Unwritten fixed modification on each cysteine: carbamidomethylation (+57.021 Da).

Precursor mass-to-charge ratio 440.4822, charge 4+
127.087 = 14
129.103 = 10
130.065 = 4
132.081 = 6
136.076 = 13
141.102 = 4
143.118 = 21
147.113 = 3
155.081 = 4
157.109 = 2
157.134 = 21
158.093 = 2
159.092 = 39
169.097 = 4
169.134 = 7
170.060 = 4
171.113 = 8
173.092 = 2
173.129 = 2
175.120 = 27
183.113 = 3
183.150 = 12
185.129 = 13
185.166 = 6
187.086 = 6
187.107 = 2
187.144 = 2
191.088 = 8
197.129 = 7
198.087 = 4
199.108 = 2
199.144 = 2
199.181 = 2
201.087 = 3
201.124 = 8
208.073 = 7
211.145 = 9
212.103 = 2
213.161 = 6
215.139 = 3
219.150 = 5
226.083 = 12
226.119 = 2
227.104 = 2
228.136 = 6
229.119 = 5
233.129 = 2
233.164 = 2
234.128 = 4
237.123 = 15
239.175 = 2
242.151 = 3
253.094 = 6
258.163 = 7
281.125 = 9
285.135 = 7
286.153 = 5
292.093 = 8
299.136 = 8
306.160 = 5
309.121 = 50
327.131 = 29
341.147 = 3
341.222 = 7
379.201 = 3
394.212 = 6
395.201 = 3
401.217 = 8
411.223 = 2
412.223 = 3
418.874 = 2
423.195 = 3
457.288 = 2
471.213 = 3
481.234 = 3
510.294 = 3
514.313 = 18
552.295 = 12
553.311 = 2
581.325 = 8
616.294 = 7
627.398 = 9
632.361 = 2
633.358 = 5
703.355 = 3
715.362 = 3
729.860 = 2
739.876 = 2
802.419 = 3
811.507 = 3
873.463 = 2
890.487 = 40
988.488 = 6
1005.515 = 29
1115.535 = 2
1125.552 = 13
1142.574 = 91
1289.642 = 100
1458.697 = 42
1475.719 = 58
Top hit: LAVWFHDAVYRPER
Estimated confidence: 99%
Chemical formula: C83H119N23O20 | Backbone bonds with an ion: 8 of 13 | Species: Streptomyces rimosus | Neutral mass: 1757.900 Da
Fragment matches: 1289.64 = y10, 1142.57 = y9, 1475.72 = y11, 1458.70 = y11-NH3, 890.49 = y7, 159.09 = W immonium, 1005.52 = y8, 175.12 = y1, 143.12 = int. AV-CO, 157.13 = a2, 1125.55 = y9-NH3, 185.13 = b2, 136.08 = Y immonium, 171.11 = int. AV, 401.22 = y3, 285.14 = int. FH, 988.49 = y8-NH3, 253.09 = int. HD, 286.15 = y2-H2O, 802.42 = y6-NH3, 703.36 = y5-NH3, 471.21 = int. WFH, 227.10 = int. PE, 158.09 = y1-NH3, 199.11 = int. PE-CO, 157.11 = y1-H2O, 873.46 = y7-NH3

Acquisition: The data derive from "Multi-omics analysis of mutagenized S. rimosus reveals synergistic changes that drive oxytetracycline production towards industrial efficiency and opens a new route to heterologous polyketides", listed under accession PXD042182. Species: Streptomyces rimosus subsp. rimosus. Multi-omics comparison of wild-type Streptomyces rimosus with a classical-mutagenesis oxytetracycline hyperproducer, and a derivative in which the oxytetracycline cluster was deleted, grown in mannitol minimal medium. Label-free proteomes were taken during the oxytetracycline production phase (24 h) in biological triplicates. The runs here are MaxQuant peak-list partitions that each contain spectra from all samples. Sample details: material: cells. Digested with trypsin. Instrument = Q Exactive HF. Note that fragments of known charge are reported as if singly charged.